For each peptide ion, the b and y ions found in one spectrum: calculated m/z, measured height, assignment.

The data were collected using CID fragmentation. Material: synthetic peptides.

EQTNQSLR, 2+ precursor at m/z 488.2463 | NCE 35
175.12	34	y1
258.11	11	b2
288.20	30	y2
359.16	6	b3
359.70	21	y6(2+)
375.24	100	y3
423.73	9	y7(2+)
473.20	11	b4
503.29	45	y4
601.26	9	b5
617.34	36	y5
688.29	2	b6
718.38	34	y6
801.37	4	b7

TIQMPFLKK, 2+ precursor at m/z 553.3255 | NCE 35
215.14	21	b2
275.21	6	y2
316.71	1	y5(2+)
343.20	19	b3
388.29	3	y3
446.26	53	y7(2+)
474.24	6	b4
480.27	2	b8(2+)
502.80	14	y8(2+)
535.36	30	y4
571.29	1	b5
632.41	45	y5
718.36	3	b6
763.45	47	y6
831.44	9	b7
891.51	100	y7
959.54	7	b8

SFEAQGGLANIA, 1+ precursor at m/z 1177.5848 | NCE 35
615.35	2	y7
743.40	2	y8
790.37	7	b8
814.44	3	y9
861.41	10	b9
943.48	3	y10
975.45	12	b10
1088.54	100	b11
1090.55	2	y11

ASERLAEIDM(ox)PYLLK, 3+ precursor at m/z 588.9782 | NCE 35
260.20	11	y2
314.67	4	b6(2+)
317.20	10	y5(2+)
373.28	13	y3
379.20	15	b7(2+)
390.72	18	y6(2+)
435.74	34	b8(2+)
444.22	5	b4
448.23	34	y7(2+)
493.25	37	b9(2+)
504.78	45	y8(2+)
536.34	3	y4
557.30	26	b5
566.77	56	b10(2+)
569.30	16	y9(2+)
604.82	3	y10(2+)
615.30	1	b11(2+)
628.34	26	b6
633.40	100	y5
661.36	2	y11(2+)
696.83	15	b12(2+)
739.41	10	y12(2+)
753.37	37	b13(2+)
757.38	83	b7
780.43	43	y6
803.93	22	y13(2+)
809.91	49	b14(2+)
847.45	6	y14(2+)
870.47	33	b8
895.46	76	y7
985.49	10	b9
1008.54	14	y8
1132.53	4	b10
1137.59	5	y9

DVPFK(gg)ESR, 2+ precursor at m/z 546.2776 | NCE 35
215.10	1	b2
262.15	2	y2
391.19	1	y3
439.23	100	y6(2+)
488.76	3	y7(2+)
633.33	1	y4
877.45	8	y6

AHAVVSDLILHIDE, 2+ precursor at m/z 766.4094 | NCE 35
263.09	2	y2
280.14	19	b3
376.17	3	y3
379.21	21	b4
478.28	21	b5
513.23	30	y4
565.31	13	b6
578.83	41	b11(2+)
626.31	26	y5
626.84	7	y11(2+)
635.37	40	b12(2+)
662.36	4	y12(2+)
680.34	12	b7
692.88	100	b13(2+)
730.89	10	y13(2+)
739.40	23	y6
793.42	21	b8
852.48	10	y7
906.50	35	b9
967.51	11	y8
1019.59	39	b10
1054.54	43	y9
1153.61	47	y10
1156.65	12	b11
1252.68	24	y11
1269.73	4	b12
1323.72	44	y12

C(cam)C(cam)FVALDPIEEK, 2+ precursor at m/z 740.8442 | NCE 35
276.16	3	y2
321.07	16	b2
405.20	4	y3
468.14	44	b3
567.21	37	b4
615.33	57	y5
638.24	19	b5
660.83	3	y11(2+)
730.36	49	y6
751.33	11	b6
843.45	43	y7
866.35	24	b7
914.48	100	y8
1013.55	37	y9
1076.49	7	b9
1160.62	35	y10
1205.53	7	b10
1334.58	3	b11